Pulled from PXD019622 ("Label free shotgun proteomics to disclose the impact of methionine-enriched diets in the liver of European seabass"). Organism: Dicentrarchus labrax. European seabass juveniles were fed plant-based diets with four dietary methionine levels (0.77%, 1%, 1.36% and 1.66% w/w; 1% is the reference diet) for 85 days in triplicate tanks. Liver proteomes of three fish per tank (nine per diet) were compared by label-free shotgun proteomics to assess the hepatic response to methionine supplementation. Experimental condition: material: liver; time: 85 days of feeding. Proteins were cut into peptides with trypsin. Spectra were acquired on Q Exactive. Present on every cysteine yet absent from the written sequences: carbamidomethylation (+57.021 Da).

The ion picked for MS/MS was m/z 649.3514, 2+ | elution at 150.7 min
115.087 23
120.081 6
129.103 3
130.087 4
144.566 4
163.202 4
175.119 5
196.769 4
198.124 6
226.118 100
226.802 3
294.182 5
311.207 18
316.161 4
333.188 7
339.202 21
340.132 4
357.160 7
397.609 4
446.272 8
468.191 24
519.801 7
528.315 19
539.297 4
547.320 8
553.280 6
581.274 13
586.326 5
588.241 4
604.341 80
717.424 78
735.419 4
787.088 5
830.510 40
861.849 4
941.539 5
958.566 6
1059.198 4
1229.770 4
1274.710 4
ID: no confident match